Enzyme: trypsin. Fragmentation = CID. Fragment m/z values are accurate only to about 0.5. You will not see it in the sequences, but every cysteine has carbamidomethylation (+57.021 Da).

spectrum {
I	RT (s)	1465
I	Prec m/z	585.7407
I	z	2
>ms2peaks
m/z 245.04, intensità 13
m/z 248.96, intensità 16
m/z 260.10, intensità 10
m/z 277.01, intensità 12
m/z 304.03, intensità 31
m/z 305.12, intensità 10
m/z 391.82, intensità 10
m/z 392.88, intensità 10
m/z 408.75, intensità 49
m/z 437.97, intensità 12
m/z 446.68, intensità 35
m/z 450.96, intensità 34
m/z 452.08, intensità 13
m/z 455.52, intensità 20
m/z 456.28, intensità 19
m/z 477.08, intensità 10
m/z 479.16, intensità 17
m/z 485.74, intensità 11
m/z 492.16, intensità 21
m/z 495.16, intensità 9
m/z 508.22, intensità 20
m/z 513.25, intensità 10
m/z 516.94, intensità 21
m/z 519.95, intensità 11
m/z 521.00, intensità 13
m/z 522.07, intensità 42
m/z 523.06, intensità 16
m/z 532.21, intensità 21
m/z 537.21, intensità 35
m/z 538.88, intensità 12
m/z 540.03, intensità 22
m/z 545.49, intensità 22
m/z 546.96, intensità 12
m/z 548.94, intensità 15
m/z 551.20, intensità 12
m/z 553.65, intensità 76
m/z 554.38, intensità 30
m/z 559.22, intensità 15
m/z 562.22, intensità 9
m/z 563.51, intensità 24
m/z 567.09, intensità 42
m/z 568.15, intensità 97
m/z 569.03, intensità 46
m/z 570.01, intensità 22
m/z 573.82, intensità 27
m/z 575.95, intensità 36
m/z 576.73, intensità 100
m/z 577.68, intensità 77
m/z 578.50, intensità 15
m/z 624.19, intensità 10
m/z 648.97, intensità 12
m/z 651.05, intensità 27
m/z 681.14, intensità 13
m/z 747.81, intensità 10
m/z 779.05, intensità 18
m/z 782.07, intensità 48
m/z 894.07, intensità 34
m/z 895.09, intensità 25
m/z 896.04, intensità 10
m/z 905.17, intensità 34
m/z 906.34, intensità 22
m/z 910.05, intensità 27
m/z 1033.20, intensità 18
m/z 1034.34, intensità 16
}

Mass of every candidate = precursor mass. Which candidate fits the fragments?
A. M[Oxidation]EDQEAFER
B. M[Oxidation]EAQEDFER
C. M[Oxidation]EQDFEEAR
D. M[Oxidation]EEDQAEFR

Option A.

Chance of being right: 99%
Assignments:
576.73 precursor-H2O++
522.07 y4
450.96 y3
894.07 y7
304.03 y2
651.05 y5
895.09 y7 M+1
779.05 y6
523.06 y4 M+1
248.96 a2
452.08 y3 M+1
277.01 b2
648.97 b5
519.95 b4
391.82 b3